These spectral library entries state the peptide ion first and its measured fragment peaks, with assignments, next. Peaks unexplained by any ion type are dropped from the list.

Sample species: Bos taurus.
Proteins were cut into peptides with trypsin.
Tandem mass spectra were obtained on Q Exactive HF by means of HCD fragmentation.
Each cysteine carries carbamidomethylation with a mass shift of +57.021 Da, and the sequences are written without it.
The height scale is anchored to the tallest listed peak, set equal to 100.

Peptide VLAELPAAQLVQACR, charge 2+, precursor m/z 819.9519
{175.12, 6}[y1] {185.16, 10}[a2] {213.16, 13}[b2] {284.20, 8}[b3]
{299.17, 4}[internal VQA] {314.17, 21}[internal LAE] {335.15, 4}[y2] {385.24, 6}[a4]
{413.24, 17}[b4] {427.25, 12}[internal LAEL] {498.33, 6}[a5] {526.33, 4}[b5]
{557.30, 13}[y10^2] {633.31, 7}[y5] {874.46, 7}[y7] {945.49, 7}[y8]
{1016.53, 5}[y9] {1113.58, 100}[y10] {1226.67, 9}[y11] {1355.72, 4}[y12]
Posterior probability: 0.99

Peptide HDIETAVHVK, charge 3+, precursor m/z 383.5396
{147.11, 100}[y1] {192.12, 7}[y3^2] {228.17, 8}[y2-H2O] {246.18, 52}[y2]
{253.09, 20}[b2] {325.15, 38}[b6-H2O^2] {348.16, 11}[b3-H2O] {358.16, 13}[internal DIE]
{366.18, 24}[b3] {377.54, 8}[prec-H2O^3] {409.22, 9}[internal TAVH] {482.31, 13}[y4]
{495.22, 17}[b4] {506.27, 48}[y9^2] {553.35, 13}[y5] {578.26, 12}[b5-H2O]
{596.27, 5}[b5] {636.38, 9}[y6-H2O]
Posterior probability: 0.99